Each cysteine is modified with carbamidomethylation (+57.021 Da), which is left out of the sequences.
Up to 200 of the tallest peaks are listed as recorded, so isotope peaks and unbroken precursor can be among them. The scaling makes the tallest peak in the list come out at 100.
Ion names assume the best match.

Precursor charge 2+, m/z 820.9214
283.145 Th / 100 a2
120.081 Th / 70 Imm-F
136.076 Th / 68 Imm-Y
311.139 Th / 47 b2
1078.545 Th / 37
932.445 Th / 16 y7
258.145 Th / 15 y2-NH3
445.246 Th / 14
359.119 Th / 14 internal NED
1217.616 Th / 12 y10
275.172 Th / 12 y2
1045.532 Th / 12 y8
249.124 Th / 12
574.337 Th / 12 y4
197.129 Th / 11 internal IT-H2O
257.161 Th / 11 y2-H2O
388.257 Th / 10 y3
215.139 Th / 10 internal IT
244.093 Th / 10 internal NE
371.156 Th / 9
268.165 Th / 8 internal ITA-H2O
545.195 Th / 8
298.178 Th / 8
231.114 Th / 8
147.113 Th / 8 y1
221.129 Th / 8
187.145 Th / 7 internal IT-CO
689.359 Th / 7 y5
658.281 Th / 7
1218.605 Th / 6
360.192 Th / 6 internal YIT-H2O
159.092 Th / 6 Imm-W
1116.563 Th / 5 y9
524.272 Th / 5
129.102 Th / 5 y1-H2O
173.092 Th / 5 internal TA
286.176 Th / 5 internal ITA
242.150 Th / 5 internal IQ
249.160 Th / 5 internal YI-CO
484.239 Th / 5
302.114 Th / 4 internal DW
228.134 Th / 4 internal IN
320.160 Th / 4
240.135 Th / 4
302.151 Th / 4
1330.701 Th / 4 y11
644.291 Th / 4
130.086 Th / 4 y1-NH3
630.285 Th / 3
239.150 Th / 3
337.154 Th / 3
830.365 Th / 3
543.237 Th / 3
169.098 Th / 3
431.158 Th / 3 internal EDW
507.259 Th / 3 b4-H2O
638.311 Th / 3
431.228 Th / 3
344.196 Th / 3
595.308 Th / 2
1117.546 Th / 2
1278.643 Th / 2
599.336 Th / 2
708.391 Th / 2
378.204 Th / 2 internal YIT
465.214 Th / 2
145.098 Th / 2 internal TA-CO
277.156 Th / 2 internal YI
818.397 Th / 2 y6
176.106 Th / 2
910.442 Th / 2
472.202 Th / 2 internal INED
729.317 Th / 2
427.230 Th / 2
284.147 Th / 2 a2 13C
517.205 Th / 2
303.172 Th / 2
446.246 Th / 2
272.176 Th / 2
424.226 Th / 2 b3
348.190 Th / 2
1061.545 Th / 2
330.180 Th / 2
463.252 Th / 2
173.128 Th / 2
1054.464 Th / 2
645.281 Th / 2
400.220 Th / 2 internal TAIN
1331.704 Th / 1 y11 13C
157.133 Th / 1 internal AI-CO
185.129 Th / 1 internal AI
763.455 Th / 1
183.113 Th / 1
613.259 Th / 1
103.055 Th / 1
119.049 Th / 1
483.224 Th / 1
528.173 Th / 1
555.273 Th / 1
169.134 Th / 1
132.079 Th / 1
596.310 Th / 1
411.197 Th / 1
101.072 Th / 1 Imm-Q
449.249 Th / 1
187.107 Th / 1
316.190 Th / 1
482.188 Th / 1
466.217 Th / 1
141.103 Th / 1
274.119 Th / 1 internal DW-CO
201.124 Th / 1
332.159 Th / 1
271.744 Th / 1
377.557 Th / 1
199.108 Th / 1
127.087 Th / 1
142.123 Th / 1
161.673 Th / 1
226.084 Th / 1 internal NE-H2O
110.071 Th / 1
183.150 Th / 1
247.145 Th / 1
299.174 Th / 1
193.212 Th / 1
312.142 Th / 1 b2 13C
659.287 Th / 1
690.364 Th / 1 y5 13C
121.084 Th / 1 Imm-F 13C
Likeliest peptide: FYITAINEDWIQK
Certainty: high
Mods: none | Explained intensity: 69% | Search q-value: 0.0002 | Source protein: Chemotaxis protein CheW (cheW-1, S6A3I6) | Precursor neutral mass: 1639.828 Da | Stretches of unproven order: F1-Y2

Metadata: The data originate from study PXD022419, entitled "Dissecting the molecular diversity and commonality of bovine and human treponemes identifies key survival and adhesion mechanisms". Recorded for this sample: organism: Treponema pedis; material: cell pellet. Enzyme used for proteolysis: trypsin. Recorded on Q Exactive.